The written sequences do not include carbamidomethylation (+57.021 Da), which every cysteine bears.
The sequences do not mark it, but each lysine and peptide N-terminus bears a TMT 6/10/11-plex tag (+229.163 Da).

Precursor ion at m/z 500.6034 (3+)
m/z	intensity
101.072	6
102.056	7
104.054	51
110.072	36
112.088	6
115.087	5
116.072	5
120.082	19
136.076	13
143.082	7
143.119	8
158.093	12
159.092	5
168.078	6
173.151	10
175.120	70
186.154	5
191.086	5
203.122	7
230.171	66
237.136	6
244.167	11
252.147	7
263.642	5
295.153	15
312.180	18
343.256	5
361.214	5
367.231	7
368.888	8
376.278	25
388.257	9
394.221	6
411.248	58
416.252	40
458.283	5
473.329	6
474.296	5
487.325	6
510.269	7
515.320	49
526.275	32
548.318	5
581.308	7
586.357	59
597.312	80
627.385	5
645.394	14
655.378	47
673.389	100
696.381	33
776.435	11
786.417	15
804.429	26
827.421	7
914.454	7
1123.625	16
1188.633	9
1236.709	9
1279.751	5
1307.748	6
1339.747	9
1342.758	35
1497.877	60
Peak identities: {"y1 +R": 175.120, "y2 +H": 312.180, "y3 +V": 411.248, "y4 +D": 526.275, "y4(2+)": 263.642, "y5 +A": 597.312, "y6 +V": 696.381, "y7 +M": 827.421, "y8 +S": 914.454, "b1 +W": 416.252, "b2 +V": 515.320, "b3 +A": 586.357, "b4 +S": 673.389, "b5 +M": 804.429, "b9": 1188.633, "y1-NH3": 158.093, "y2-NH3": 295.153, "y3-NH3": 394.221, "b4-H2O": 655.378, "b5-H2O": 786.417, "a1": 388.257, "a2": 487.325, "a4": 645.394, "a5": 776.435, "internal VH": 237.136, "M immonium": 104.054, "H immonium": 110.072, "R-NH3 immonium": 112.088, "W immonium": 159.092, "cleaved tag": 230.171}
Best match: WVASMVADVHR
ID confidence: firm
PTMs: only the fixed ones; Elemental formula: C64[13C]4H107N18[15N]O17S; Calculated monoisotopic mass: 1498.7918 Da; Precursor mass error: -2.3 ppm; Matched intensity: 72%; Cleavages seen: 10 of 10

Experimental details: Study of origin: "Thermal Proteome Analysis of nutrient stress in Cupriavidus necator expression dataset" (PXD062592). The sample originates from Cupriavidus necator H16. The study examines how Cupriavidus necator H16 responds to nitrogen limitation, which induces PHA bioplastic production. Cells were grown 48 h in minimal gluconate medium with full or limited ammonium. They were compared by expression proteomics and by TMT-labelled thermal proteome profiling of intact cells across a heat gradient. Experimental condition: strain: H16; material: cells. The proteins were cleaved with trypsin. Instrument used: Q Exactive. Peaks come from MaxQuant's processed lists, in which most multiply charged fragments are given as 1+.